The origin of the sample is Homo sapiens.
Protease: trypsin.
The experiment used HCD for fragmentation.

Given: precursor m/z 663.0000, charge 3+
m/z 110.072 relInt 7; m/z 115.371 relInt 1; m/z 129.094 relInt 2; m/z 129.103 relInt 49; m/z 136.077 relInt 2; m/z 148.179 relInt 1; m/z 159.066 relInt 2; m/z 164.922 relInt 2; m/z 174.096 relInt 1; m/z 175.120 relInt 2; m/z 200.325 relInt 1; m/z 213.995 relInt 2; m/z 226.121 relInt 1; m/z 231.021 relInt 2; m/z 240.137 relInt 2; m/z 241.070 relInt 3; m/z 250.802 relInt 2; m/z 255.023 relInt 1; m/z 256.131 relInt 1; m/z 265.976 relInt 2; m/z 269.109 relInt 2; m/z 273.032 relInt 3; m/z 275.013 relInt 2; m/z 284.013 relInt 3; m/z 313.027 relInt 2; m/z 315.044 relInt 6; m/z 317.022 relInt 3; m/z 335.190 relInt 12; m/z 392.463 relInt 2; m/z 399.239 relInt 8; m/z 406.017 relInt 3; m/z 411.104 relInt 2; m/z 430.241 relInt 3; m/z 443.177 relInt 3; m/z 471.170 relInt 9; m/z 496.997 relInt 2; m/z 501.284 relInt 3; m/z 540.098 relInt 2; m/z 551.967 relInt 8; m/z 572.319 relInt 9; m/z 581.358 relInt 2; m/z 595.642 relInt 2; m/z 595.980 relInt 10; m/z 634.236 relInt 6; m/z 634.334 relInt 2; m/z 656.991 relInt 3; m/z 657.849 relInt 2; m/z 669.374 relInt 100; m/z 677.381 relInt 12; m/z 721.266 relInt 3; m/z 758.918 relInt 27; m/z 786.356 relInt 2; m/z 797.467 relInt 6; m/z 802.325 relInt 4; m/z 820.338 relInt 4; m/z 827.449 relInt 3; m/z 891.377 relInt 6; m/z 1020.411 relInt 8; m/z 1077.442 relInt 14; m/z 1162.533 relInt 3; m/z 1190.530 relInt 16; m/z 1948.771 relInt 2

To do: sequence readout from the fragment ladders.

The precursor is at m/z 663.0000, its charge is 3+, and its neutral mass is 1985.978 Da.

Starting from water plus a proton (19.018), the y series reads from the C-terminus:
y1 175.120: +156.102 = R
y 430.241: +255.121 = a gap of unknown composition
y 501.284: +71.043 = A
y 572.319: +71.035 = A
y 669.374: +97.055 = P
y 797.467: +128.093 = K
Whole peptide (MH+) minus the last y ion: 1189.52 = a gap of unknown composition

Start at 1.007 (a proton) and follow the b series from the N-terminus:
b 471.170: +470.163 = a gap of unknown composition
b 634.236: +163.066 = Y
b 721.266: +87.030 = S
b 820.338: +99.072 = V
b 891.377: +71.039 = A
b 1020.411: +129.034 = E
b 1077.442: +57.031 = G
b 1190.530: +113.088 = L/I

These singly charged ions give only part of the sequence: (470.163 Da)YSVAEGLKPAA(255.121 Da)R. L = Leu or Ile.

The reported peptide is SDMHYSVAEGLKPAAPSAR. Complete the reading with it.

470.163: SDMH, 470.158 by calculation
255.121: PSA, 255.122 by calculation
Whole peptide: calculated 1985.963 Da, measured 1985.978.

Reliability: high, 99%
Fragment assignments: imm(H) 110.07; imm(Y) 136.08; y1+ 175.12; int. PAA 240.14; int. APS 256.13; int. MH 269.11; y7++ 335.19; y8++ 399.24; y4+ 430.24; a4+ 443.18; b4+ 471.17; y5+ 501.28; y16+++ 551.97; y6+ 572.32; b5+ 634.24; parent-H2O+++ 656.99; y7+ 669.37; y14++ 677.38; b6+ 721.27; y15++ 758.92; y8+ 797.47; b7-H2O+ 802.33; b7+ 820.34; y16++ 827.45; b8+ 891.38; b9+ 1020.41; b10+ 1077.44; a11+ 1162.53; b11+ 1190.53